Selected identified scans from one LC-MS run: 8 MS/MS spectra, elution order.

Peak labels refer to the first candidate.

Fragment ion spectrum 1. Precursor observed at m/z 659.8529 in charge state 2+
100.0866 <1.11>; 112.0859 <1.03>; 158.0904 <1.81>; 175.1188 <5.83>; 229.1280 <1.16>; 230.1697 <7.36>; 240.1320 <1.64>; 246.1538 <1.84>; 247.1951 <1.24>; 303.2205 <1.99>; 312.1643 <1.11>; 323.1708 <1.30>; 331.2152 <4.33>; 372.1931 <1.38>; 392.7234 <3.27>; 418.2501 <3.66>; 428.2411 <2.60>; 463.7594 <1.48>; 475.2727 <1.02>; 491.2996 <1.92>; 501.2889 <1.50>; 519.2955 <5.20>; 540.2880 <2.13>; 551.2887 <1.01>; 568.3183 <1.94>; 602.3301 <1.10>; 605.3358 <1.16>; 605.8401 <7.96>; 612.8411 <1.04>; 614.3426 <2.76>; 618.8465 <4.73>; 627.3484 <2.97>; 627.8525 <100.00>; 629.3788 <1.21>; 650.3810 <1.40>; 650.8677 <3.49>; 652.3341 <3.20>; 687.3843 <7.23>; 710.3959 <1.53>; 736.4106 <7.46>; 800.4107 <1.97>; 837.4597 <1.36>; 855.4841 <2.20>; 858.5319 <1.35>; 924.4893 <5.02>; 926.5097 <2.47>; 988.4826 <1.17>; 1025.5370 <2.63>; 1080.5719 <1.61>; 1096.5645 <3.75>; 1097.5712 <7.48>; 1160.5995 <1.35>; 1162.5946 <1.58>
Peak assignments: 175.1188 (y_1), 246.1538 (y_2), 800.4107 (y_8), 988.4826 (y_10), 331.2152 (b_1), 418.2501 (b_2), 519.2955 (b_3), 687.3843 (b_5), 855.4841 (b_7), 926.5097 (b_8), 158.0904 (y_1-NH3), 229.1280 (y_2-NH3), 568.3183 (y_6-CH4SO), 736.4106 (y_8-CH4SO), 924.4893 (y_10-CH4SO), 501.2889 (b_3-H2O), 837.4597 (b_7-H2O), 303.2205 (a_1), 491.2996 (a_3), 627.8525 (prec-CH4SO++), 112.0859 (imm(R-NH3)), 230.1697 (cleaved tag)
Top candidate: (+229.16)-TSTPAPAAM(+15.99)AR 99%
Formula: C52[13C]4H96N15[15N]O18S
Theoretical neutral mass: 1317.6914 Da
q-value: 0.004
Measured neutral mass: 1317.691 Da

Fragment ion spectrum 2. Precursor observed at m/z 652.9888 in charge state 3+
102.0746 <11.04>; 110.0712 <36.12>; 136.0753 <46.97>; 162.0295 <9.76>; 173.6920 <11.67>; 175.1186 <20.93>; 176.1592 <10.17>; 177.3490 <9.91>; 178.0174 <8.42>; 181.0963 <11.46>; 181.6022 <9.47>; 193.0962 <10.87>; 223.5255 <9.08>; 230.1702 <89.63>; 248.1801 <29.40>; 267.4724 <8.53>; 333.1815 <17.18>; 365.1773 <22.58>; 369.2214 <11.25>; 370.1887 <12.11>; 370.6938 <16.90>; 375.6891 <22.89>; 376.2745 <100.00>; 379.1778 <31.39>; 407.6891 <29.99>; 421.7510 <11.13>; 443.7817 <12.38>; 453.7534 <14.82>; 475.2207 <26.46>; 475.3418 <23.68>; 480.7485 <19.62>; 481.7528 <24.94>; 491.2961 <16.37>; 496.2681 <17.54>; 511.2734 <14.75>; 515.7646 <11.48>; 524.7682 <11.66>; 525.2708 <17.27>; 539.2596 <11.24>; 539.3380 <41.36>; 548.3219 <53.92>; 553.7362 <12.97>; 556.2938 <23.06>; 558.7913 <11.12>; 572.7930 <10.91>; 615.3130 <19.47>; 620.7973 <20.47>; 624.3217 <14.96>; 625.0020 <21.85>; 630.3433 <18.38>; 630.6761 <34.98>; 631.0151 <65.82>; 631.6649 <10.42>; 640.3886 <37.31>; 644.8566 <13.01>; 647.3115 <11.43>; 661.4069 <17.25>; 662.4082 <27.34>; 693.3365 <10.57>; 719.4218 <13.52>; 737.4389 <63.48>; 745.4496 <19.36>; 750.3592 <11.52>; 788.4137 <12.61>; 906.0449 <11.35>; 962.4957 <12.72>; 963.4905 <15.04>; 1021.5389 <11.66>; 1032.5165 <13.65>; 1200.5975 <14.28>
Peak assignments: 376.2745 (y_1), 539.3380 (y_2), 640.3886 (y_3), 737.4389 (y_4), 369.2214 (y_4++), 1200.5975 (y_8), 379.1778 (b_4++), 407.6891 (b_5++), 553.7362 (b_7++), 719.4218 (y_4-H2O), 963.4905 (y_6-NH3), 556.2938 (b_3-CH4SO), 647.3115 (prec-NH3+++), 110.0712 (imm(H)), 136.0753 (imm(Y)), 230.1702 (cleaved tag)
Top candidate: (+229.16)-M(+15.99)QN(+0.98)HGYENPTYK(+229.16) 90% / (+229.16)-M(+15.99)Q(+0.98)NHGYENPTYK(+229.16) 10%
Formula: C80[13C]8H131N19[15N]2O27S
Theoretical neutral mass: 1955.9453 Da
Measured neutral mass: 1955.945 Da

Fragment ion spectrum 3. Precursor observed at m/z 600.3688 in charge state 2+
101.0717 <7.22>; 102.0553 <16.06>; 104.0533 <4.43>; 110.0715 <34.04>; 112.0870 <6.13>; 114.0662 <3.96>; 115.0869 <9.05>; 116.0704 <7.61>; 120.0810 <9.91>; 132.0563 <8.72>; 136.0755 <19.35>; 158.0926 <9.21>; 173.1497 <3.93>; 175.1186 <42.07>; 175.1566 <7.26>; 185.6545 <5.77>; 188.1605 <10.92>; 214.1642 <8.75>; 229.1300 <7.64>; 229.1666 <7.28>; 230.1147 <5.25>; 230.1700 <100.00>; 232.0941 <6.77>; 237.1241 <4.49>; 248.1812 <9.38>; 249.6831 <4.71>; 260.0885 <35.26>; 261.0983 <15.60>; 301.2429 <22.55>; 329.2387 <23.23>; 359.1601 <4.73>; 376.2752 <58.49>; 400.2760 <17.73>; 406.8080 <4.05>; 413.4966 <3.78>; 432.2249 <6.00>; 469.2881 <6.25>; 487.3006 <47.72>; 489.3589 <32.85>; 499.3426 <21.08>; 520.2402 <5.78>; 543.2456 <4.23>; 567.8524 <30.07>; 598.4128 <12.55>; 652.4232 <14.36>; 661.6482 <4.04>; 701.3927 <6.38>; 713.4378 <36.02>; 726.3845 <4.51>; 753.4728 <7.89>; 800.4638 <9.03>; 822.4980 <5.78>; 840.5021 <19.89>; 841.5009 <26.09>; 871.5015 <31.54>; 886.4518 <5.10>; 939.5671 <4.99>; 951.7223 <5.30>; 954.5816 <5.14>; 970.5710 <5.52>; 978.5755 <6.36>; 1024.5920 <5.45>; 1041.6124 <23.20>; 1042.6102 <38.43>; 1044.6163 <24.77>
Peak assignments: 175.1186 (y_1), 487.3006 (y_4), 701.3927 (y_6), 800.4638 (y_7), 871.5015 (y_8), 329.2387 (b_1), 400.2760 (b_2), 499.3426 (b_3), 598.4128 (b_4), 713.4378 (b_5), 841.5009 (b_6), 954.5816 (b_7), 158.0926 (y_1-NH3), 229.1300 (y_2-NH3), 469.2881 (y_4-H2O), 301.2429 (a_1), 101.0717 (imm(Q)), 112.0870 (imm(R-NH3)), 230.1700 (cleaved tag)
Top candidate: (+229.16)-VAVVN(+0.98)QIAR 99%
Formula: C50[13C]4H95N14[15N]O15
Theoretical neutral mass: 1198.7237 Da
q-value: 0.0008
Measured neutral mass: 1198.723 Da

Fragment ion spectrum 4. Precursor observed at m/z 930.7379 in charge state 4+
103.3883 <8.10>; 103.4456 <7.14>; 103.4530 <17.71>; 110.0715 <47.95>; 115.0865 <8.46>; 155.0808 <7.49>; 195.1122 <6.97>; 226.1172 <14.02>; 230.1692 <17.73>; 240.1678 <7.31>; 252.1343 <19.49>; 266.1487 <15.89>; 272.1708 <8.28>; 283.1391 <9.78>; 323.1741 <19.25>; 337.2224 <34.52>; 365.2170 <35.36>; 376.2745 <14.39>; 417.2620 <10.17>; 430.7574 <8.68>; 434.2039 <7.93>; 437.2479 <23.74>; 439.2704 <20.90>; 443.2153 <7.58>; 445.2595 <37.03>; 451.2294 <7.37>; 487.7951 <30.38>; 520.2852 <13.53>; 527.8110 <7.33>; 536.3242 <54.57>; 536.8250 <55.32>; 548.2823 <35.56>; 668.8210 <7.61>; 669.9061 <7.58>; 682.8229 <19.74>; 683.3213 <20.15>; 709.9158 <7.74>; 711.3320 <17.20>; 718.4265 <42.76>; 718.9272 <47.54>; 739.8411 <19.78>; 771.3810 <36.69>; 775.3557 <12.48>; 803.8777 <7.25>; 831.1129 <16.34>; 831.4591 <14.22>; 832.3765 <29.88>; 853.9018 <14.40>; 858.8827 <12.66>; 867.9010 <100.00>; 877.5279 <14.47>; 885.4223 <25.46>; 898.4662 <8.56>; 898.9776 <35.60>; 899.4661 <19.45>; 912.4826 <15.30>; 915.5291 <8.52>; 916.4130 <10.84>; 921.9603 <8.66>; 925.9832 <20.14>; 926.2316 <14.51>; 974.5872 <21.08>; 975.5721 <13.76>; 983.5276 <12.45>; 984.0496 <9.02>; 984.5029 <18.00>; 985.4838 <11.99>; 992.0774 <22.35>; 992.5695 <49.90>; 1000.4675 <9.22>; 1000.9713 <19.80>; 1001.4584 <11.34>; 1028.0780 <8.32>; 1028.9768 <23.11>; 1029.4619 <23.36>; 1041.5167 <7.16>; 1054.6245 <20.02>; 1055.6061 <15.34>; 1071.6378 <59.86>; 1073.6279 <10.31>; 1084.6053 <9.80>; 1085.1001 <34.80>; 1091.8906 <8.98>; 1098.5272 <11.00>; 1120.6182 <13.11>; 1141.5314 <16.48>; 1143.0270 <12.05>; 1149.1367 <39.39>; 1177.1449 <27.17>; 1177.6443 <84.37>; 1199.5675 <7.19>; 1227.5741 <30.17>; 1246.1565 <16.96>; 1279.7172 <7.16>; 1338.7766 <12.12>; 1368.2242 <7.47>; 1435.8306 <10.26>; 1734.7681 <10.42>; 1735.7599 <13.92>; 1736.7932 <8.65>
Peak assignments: 272.1708 (y_2), 877.5279 (y_8), 439.2704 (y_8++), 974.5872 (y_9), 487.7951 (y_9++), 1071.6378 (y_10), 536.3242 (y_10++), 1338.7766 (y_13), 669.9061 (y_13++), 1435.8306 (y_14), 718.4265 (y_14++), 992.0774 (y_20++), 1084.6053 (y_23++), 1177.1449 (y_26++), 445.2595 (b_3), 771.3810 (b_7), 885.4223 (b_9), 984.5029 (b_10), 1041.5167 (b_11), 1098.5272 (b_12), 1227.5741 (b_13), 682.8229 (b_14++), 711.3320 (b_15++), 739.8411 (b_16++), 775.3557 (b_17++), 803.8777 (b_18++), 832.3765 (b_19++), 1734.7681 (b_20), 867.9010 (b_20++), 916.4130 (b_21++), 1000.4675 (b_23++), 1028.9768 (b_24++), 1141.5314 (b_26++), 430.7574 (y_8-NH3++), 1054.6245 (y_10-NH3), 527.8110 (y_10-NH3++), 709.9158 (y_14-NH3++), 858.8827 (b_20-H2O++), 417.2620 (a_3), 155.0808 (internal PG), 195.1122 (internal PP), 226.1172 (internal PQ), 252.1343 (internal PPG), 266.1487 (internal APP), 283.1391 (internal GPQ), 365.2170 (internal PPGL), 451.2294 (internal PAGPQ), 548.2823 (internal PPAGPQ), 110.0715 (imm(H)), 230.1692 (cleaved tag), 536.8250 (y_10++ isotope), 683.3213 (b_14++ isotope), 718.9272 (y_14++ isotope), 1000.9713 (b_23++ isotope), 1085.1001 (y_23++ isotope), 1177.6443 (y_26++ isotope), 1735.7599 (b_20 isotope)
Top candidate: (+229.16)-GGTPGGDGGVGGEHGGAGGAPPAGPQPPGLPPPPAALRPR via the M+3 peak 98%
Formula: C159[13C]4H255N50[15N]O49
Theoretical neutral mass: 3715.9134 Da
Measured neutral mass: 3718.922 Da (M+3 peak)

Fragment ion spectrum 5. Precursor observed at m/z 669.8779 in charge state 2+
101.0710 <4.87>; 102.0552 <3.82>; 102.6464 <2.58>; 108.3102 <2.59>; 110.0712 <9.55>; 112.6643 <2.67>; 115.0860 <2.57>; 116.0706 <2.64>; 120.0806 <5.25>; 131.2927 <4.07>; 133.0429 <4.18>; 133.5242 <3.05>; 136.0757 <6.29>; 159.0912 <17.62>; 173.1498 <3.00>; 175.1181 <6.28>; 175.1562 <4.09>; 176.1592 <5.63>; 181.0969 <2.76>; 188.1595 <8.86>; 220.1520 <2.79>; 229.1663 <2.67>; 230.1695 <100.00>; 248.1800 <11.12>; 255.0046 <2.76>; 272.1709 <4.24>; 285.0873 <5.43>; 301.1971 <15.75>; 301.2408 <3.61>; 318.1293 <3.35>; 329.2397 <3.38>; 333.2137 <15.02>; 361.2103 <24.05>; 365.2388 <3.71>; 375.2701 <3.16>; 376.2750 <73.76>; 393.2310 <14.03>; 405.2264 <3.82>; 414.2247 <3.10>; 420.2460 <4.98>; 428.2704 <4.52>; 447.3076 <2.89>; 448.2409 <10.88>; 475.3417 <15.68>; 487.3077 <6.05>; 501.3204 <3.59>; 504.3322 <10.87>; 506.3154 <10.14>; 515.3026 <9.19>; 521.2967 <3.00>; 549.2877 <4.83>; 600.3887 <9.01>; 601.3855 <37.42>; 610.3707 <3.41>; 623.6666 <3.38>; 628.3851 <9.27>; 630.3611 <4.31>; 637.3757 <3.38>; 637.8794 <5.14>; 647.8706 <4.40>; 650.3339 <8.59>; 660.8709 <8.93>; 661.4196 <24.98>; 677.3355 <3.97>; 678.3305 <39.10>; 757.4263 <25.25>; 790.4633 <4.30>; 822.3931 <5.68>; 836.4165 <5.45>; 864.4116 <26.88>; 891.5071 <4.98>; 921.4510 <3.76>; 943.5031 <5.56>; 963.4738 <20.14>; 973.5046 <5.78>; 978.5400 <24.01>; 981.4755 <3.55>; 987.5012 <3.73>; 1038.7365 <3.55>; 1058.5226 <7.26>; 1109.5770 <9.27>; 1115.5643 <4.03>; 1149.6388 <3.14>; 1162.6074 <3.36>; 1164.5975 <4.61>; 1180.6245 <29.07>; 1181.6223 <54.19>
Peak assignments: 376.2750 (y_1), 475.3417 (y_2), 661.4196 (y_3), 790.4633 (y_4), 891.5071 (y_5), 978.5400 (y_6), 361.2103 (b_1), 448.2409 (b_2), 549.2877 (b_3), 678.3305 (b_4), 864.4116 (b_5), 963.4738 (b_6), 333.2137 (a_1), 420.2460 (a_2), 521.2967 (a_3), 650.3339 (a_4), 836.4165 (a_5), 660.8709 (prec-H2O++), 318.1293 (internal STE), 102.0552 (imm(E)), 159.0912 (imm(W)), 230.1695 (cleaved tag)
Top candidate: (+229.16)-MSTEWVK(+229.16) 99%
Formula: C55[13C]8H101N11[15N]2O16S
Theoretical neutral mass: 1337.7419 Da
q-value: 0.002
Measured neutral mass: 1337.741 Da

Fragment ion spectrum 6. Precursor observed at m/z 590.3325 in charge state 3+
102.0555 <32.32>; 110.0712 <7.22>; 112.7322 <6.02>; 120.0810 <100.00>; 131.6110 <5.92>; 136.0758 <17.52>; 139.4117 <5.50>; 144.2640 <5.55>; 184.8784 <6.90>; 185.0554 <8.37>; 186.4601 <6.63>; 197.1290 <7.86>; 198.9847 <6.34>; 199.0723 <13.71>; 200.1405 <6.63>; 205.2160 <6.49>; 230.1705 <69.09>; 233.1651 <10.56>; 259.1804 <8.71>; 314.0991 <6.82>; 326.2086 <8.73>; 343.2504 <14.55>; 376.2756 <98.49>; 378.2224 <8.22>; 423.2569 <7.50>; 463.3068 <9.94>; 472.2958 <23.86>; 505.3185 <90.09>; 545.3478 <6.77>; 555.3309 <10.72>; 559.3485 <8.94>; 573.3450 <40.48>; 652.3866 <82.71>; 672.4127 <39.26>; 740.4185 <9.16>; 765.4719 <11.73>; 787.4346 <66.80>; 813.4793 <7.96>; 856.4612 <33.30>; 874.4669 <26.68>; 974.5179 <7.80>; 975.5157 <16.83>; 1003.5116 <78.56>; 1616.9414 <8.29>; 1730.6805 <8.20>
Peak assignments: 376.2756 (y_1), 505.3185 (y_2), 652.3866 (y_3), 765.4719 (y_4), 343.2504 (b_1), 472.2958 (b_2), 573.3450 (b_3), 672.4127 (b_4), 787.4346 (b_5), 874.4669 (b_6), 1003.5116 (b_7), 555.3309 (b_3-H2O), 856.4612 (b_6-H2O), 545.3478 (a_3), 975.5157 (a_7), 102.0555 (imm(E)), 120.0810 (imm(F)), 230.1705 (cleaved tag)
Top candidate: (+229.16)-LETVDSELFEK(+229.16) via the M+1 peak 99%
Formula: C74[13C]8H132N14[15N]2O26
Theoretical neutral mass: 1766.9708 Da
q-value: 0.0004
Measured neutral mass: 1767.976 Da (M+1 peak)

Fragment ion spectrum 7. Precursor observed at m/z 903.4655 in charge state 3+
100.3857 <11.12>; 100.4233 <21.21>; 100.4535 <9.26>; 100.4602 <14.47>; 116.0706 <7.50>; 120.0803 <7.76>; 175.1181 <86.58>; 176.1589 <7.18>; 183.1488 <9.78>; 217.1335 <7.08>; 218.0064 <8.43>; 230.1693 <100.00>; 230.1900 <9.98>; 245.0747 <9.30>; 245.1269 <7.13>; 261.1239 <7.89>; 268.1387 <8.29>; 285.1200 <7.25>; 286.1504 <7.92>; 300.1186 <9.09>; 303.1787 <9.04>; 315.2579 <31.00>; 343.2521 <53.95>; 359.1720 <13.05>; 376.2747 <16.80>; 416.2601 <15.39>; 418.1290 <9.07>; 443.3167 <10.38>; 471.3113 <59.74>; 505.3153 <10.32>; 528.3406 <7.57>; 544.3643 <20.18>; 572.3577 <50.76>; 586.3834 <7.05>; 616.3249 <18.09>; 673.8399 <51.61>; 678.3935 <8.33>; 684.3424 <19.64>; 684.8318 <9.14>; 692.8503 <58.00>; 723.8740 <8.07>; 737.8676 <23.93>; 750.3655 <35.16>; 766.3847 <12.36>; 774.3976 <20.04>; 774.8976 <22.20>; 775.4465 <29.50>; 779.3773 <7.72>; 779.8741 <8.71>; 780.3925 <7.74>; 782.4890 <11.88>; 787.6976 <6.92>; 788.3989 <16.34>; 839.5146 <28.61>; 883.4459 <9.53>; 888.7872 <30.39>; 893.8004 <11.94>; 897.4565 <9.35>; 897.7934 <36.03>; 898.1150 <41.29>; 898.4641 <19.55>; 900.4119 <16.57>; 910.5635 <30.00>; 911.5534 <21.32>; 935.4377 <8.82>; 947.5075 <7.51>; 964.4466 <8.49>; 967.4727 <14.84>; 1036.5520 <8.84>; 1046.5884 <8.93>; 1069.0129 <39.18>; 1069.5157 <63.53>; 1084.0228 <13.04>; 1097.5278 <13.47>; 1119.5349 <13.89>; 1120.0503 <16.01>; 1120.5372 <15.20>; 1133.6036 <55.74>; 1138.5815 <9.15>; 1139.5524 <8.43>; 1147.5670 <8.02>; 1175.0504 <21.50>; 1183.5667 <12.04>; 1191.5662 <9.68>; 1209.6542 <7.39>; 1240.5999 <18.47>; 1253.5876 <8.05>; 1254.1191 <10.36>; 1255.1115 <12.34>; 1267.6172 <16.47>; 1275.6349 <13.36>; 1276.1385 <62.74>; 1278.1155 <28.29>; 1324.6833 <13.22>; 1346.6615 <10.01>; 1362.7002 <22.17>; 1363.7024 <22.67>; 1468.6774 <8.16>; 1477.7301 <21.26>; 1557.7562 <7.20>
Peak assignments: 175.1181 (y_1), 303.1787 (y_2), 416.2601 (y_3), 678.3935 (y_5), 775.4465 (y_6), 1036.5520 (y_8), 1133.6036 (y_9), 1362.7002 (y_11), 750.3655 (y_12++), 935.4377 (y_16++), 1069.0129 (y_19++), 1119.5349 (y_20++), 1183.5667 (y_21++), 343.2521 (b_1), 471.3113 (b_2), 572.3577 (b_3), 782.4890 (b_5), 839.5146 (b_6), 1209.6542 (b_10), 1346.6615 (b_11), 286.1504 (y_2-NH3), 1175.0504 (y_21-NH3++), 1557.7562 (b_13-H2O), 315.2579 (a_1), 443.3167 (a_2), 544.3643 (a_3), 897.4565 (prec-H2O+++), 897.7934 (prec-NH3+++), 300.1186 (internal PSD), 359.1720 (internal PFN), 120.0803 (imm(F)), 230.1693 (cleaved tag), 1069.5157 (y_19++ isotope), 1363.7024 (y_11 isotope)
Top candidate: (+229.16)-LQTPIGAPSDDQTPFNPYVLQR with a sodium ion in place of a proton (+21.982 Da); the site is not settled 90%
Measured neutral mass: 2707.375 Da

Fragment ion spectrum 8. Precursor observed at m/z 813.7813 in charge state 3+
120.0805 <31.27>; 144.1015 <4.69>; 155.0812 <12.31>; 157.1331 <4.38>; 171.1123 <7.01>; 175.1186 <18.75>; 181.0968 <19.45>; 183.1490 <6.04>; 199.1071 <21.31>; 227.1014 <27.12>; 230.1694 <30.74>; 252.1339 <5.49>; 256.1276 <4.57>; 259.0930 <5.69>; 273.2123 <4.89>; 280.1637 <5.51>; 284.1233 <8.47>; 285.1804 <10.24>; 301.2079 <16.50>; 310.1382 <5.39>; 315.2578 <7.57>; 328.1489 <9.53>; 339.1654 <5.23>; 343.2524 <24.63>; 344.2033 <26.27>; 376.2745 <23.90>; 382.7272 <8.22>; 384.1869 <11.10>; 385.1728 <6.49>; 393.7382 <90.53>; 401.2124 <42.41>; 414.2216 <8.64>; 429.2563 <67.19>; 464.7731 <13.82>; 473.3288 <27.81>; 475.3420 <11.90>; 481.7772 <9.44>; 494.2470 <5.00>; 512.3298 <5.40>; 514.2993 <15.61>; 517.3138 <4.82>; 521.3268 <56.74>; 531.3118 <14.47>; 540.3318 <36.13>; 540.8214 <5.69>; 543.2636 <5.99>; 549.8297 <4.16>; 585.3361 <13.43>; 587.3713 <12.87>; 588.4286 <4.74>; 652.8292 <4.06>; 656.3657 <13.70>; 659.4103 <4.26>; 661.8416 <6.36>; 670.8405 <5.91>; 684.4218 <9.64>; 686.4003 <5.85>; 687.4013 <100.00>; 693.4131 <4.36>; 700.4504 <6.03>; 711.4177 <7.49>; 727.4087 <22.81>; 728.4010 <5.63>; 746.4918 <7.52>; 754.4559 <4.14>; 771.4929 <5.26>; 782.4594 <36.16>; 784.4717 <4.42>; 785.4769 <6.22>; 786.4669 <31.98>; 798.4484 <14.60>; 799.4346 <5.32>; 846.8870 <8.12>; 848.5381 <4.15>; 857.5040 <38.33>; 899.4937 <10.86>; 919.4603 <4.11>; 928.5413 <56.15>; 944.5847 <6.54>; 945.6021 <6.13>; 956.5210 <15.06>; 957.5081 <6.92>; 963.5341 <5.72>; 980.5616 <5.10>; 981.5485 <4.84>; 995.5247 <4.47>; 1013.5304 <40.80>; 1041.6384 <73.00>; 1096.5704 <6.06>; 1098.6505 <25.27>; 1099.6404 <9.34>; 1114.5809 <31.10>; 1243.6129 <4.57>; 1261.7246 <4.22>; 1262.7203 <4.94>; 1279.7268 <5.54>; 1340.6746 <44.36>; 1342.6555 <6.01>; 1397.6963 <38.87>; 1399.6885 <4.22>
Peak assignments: 175.1186 (y_1), 401.2124 (y_3), 514.2993 (y_4), 585.3361 (y_5), 656.3657 (y_6), 727.4087 (y_7), 798.4484 (y_8), 899.4937 (y_9), 956.5210 (y_10), 1013.5304 (y_11), 1114.5809 (y_12), 1243.6129 (y_13), 1340.6746 (y_14), 670.8405 (y_14++), 1397.6963 (y_15), 301.2079 (b_1), 540.3318 (b_4), 687.4013 (b_5), 786.4669 (b_6), 857.5040 (b_7), 928.5413 (b_8), 1041.6384 (b_9), 1098.6505 (b_10), 384.1869 (y_3-NH3), 995.5247 (y_11-H2O), 1096.5704 (y_12-H2O), 661.8416 (y_14-H2O++), 273.2123 (a_1), 659.4103 (a_5), 155.0812 (internal GP), 171.1123 (internal VA), 199.1071 (internal PE-CO), 227.1014 (internal PE), 284.1233 (internal GPE), 310.1382 (internal PET-H2O), 328.1489 (internal PET), 385.1728 (internal GPET), 120.0805 (imm(F)), 230.1694 (cleaved tag)
Top candidate: (+229.16)-APAAFVAALGPETGGTAAAALPER via the M+1 peak 99%
Formula: C106[13C]4H177N28[15N]O33
Theoretical neutral mass: 2437.3168 Da
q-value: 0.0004
Measured neutral mass: 2438.322 Da (M+1 peak)

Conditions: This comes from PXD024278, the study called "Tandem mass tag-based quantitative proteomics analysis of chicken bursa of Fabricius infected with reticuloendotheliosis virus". Species of origin: Gallus gallus. Sample details: strain: specific-pathogen-free chicken; material: bursa of Fabricius; fraction: 5. Cleaved with trypsin. Fragmentation by HCD; spectra measured on Q Exactive Plus.